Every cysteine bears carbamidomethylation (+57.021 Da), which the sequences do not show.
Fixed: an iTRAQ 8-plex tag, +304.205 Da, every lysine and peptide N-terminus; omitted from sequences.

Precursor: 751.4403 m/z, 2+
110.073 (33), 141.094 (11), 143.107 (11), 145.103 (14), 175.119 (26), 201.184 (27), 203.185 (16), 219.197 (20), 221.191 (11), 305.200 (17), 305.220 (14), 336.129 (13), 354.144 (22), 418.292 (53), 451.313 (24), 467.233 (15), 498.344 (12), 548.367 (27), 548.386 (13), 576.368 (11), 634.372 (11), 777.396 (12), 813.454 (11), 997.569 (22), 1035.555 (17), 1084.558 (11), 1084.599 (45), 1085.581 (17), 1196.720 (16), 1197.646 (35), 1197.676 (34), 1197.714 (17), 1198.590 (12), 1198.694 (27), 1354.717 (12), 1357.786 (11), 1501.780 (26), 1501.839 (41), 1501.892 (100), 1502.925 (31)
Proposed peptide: ISAIGEELLPR
Confidence: very strong
Formula: C60[13C]7H116N17[15N]O20
Explained intensity: 34%
Cleavages seen: 6 of 10
Protein match: Huntingtin interacting protein 1 (HIP1, A0ABI7WAI4)
Observed mass: 1500.866 Da
Peaks accounted for:
175.119 → y1
498.344 → y4
813.454 → y7
997.569 → y9
1084.599 → y10
418.292 → b1
576.368 → b3
548.367 → a3
1501.892 → precursor

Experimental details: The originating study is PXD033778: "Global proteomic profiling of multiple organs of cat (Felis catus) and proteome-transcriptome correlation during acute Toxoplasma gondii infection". The sample originates from Felis catus. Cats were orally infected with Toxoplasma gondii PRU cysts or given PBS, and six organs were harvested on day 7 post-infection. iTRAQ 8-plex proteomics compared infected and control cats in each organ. Experimental condition: time: 7 days post-infection. Proteins were proteolysed with trypsin. Measurements were performed with TripleTOF 5600 as the instrument.